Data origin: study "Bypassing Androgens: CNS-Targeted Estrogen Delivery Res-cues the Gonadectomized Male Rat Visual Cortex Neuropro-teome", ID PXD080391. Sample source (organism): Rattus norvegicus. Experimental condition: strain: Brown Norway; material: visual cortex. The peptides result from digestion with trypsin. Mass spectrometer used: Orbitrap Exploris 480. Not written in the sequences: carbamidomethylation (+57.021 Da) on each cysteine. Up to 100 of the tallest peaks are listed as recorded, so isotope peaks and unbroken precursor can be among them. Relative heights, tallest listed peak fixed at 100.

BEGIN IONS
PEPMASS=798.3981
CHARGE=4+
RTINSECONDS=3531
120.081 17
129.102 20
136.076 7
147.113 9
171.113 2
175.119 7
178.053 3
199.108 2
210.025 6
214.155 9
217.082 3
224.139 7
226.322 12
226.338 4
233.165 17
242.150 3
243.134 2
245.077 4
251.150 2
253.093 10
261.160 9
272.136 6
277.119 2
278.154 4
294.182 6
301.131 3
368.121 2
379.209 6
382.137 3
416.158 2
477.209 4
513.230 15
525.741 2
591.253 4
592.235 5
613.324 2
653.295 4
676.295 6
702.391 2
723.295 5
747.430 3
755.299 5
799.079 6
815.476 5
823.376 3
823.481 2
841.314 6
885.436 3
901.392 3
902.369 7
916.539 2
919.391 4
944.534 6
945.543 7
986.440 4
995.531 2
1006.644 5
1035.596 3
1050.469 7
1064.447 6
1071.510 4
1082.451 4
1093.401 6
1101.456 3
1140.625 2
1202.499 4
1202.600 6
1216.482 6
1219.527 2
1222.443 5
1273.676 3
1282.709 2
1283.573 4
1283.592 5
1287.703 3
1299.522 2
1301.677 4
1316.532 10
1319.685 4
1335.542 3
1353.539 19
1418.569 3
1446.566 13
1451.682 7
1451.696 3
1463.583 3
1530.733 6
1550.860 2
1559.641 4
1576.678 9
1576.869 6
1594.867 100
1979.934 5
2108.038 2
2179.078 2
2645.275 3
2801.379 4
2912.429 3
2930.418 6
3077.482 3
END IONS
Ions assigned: y1 +R = 175.119; y5 = 613.324; y8 +GSQ = 885.436; y9 +W = 1071.510; y11 +PD = 1283.592; y13 +PA = 1451.682; y18 = 1979.934; y19 +K = 2108.038; y20 +A = 2179.078; y24 = 2645.275; y26 +GV = 2801.379; y27 +E = 2930.418; y28 +F = 3077.482; b2 +IF = 261.160; y27-H2O = 2912.429; y28-NH3²⁺ = 1530.733; a2 = 233.165; immonium F = 120.081
What it could be: {"IFEGVLESHAKPESSKPAPDWGSQGPFHR": "90%"}
Elemental formula: C144H212N40O43; Calculated monoisotopic mass: 3189.5632 Da; Precursor error: +0.0 ppm; Cleavages seen: 13 of 28; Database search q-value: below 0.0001; Protein: HCLS1-associated protein X-1 (Hax1, Q7TSE9); Protein positions: 139-167; Taxon: Rattus norvegicus; Precursor neutral mass: 3189.563 Da
Likely co-fragmented peptide: QLHDDYFYHDEL/2 at m/z 797.84, with b2 = 242.150; b3 = 379.209; y4 = 513.230; y5 = 676.295; b7 = 919.391; b8 = 1082.451; y8 = 1101.456; y9 = 1216.482; y10 = 1353.539; b11 = 1463.583